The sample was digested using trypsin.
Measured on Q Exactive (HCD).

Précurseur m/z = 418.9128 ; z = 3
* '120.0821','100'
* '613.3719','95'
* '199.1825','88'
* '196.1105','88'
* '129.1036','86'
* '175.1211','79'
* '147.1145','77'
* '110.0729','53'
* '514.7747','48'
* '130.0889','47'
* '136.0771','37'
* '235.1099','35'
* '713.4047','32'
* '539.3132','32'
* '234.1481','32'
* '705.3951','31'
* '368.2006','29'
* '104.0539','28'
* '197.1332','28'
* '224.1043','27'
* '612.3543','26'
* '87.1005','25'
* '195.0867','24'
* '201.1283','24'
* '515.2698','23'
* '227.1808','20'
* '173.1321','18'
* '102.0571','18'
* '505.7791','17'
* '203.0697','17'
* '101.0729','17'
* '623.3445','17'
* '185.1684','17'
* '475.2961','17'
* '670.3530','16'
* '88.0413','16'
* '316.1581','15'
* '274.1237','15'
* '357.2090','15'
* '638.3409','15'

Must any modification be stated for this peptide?
Nope.

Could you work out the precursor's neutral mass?
The calculation (m/z − 1.00728) × 3 returns 1253.717 Da.

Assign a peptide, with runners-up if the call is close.
#1 LLSDLTHQISK: firm, 99%

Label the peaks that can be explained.
immonium D 88.0413; immonium Q 101.0729; immonium H 110.0729; y1-H2O 129.1036; y1-NH3 130.0889; y1 147.1145; a2 199.1825; b2 227.1808; y2 234.1481; y6++ 357.2090; y4 475.2961; y9-H2O++ 505.7791; y9++ 514.7747; y5 612.3543; y6 713.4047

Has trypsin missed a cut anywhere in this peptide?
Zero missed sites.

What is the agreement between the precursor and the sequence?
m/z (calc) = 418.9066; error = +14.8 ppm.

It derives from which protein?
Peroxiredoxin-4 (PRDX4, Q13162), residues 176 to 186.

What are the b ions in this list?
b2.